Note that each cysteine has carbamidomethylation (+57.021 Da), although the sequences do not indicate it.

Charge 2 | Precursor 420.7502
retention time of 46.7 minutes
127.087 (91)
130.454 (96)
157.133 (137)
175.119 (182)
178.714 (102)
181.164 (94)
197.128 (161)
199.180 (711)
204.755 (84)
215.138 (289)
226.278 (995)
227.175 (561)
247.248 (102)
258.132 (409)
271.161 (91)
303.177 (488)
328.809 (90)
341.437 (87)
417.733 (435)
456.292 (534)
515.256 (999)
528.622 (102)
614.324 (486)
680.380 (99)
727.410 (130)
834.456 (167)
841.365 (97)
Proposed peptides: {"LLVPDGAR": "very strong"}
Elemental formula: C37H65N11O11 | Error: -0.8 ppm | Explained intensity: 53% | Bond coverage: 5 of 7 | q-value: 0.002 | Residues whose order the peaks leave open: P4-D5, G6-A7
Matched peaks:
127.087 (91) unknown
130.454 (96) unknown
157.133 (137) unknown
175.119 (182) y1
178.714 (102) unknown
181.164 (94) unknown
197.128 (161) int(VP)
199.180 (711) a2
204.755 (84) unknown
215.138 (289) unknown
226.278 (995) unknown
227.175 (561) b2
247.248 (102) unknown
258.132 (409) y5^2+
271.161 (91) unknown
303.177 (488) y3
328.809 (90) unknown
341.437 (87) unknown
417.733 (435) unknown
456.292 (534) unknown
515.256 (999) y5
528.622 (102) unknown
614.324 (486) y6
680.380 (99) unknown
727.410 (130) y7
834.456 (167) unknown
841.365 (97) unknown

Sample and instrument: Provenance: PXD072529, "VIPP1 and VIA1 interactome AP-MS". Organisms in this study: Synechocystis sp. PCC 6803 and Chlamydomonas reinhardtii. Experimental condition: extract: co-immunoprecipitation eluate, in-gel trypsin digest. The protein sample was treated with trypsin for digestion. How were the ions fragmented? By HCD.